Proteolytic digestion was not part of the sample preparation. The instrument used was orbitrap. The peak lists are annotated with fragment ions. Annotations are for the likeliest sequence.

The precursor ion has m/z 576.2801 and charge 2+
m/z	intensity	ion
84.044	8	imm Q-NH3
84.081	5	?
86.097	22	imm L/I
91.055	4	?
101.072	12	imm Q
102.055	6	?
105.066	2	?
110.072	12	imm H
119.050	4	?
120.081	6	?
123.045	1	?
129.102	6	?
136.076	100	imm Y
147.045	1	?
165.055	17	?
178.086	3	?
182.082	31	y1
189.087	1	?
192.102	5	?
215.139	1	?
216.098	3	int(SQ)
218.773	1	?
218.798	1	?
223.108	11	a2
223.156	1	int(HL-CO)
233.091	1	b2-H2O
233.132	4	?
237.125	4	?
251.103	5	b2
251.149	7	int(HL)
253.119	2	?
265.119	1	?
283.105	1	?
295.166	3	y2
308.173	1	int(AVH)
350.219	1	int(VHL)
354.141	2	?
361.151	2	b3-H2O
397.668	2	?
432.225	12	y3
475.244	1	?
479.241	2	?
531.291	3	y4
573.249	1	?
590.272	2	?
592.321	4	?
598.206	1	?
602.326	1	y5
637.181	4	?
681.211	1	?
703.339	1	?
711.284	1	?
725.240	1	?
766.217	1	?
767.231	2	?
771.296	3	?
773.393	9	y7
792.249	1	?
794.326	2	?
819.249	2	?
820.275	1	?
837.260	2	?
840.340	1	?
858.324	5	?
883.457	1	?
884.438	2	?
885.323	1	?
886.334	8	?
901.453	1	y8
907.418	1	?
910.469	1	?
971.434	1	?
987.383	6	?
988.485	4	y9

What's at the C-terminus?
Tyrosine, written Y.

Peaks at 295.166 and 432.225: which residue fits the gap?
The observed gap, 137.059, agrees with the residue mass of histidine (H), 137.059.

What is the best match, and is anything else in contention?
YSQGNAVHLY (high, 99%)

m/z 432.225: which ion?
The ion y3 accounts for m/z 432.225: the last 3 residues (HLY), charge 1+.

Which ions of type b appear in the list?
b2.